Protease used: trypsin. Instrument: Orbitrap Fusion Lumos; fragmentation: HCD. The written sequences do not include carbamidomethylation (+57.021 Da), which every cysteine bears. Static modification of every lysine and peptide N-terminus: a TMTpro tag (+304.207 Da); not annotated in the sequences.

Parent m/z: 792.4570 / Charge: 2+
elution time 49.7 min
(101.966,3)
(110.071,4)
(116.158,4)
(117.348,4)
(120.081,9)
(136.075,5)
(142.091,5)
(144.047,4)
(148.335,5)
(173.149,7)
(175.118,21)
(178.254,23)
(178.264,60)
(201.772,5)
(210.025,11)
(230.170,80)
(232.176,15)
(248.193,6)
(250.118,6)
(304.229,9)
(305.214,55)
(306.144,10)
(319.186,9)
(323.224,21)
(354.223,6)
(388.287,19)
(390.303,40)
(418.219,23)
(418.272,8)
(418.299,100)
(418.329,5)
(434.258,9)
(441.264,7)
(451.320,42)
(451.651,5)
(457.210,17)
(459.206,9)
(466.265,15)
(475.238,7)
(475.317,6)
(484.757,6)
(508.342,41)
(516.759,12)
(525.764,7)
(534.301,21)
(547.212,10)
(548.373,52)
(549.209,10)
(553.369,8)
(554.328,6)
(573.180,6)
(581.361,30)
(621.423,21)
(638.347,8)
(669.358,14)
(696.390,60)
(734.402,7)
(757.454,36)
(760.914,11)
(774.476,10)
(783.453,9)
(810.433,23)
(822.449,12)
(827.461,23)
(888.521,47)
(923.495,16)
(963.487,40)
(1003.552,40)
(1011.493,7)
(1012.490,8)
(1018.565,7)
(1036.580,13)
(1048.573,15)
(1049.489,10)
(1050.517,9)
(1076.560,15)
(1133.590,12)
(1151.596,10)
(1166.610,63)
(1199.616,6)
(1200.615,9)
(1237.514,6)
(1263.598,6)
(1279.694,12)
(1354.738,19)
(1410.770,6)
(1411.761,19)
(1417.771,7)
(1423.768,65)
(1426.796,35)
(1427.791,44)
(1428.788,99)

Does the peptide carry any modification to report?
Yes. Modification(s): oxidation on H5.

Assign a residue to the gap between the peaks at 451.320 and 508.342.
They sit 57.022 apart, and that matches glycine (G) (residue mass 57.021).

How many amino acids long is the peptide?
Residues: 8.

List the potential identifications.
LYDNH(+15.99)LGK
Reliability: probable, 90%

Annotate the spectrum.
b(1) 418.299
y(7) 1166.610
b(3) 696.390
intact tag 305.214
y(5) 888.521
y(1) 451.320
y(2) 508.342
a(1) 390.303
b(5) 963.487
y(6) 1003.552
y(4)-NH3 757.454
b(2) 581.361
b(4) 810.433
y(3) 621.423
a(6) 1048.573
b(6) 1076.560
b(7) 1133.590
y(4) 774.476
prec-H2O^2+ 783.453
a(2) 553.369
imm(Y) 136.075
imm(H) 110.071

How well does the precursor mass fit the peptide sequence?
The m/z should be 792.4555 in theory, so the error is +1.9 ppm.

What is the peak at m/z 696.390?
The ion at m/z 696.390 is b(3), corresponding to the first 3 residues (LYD), charge 1+.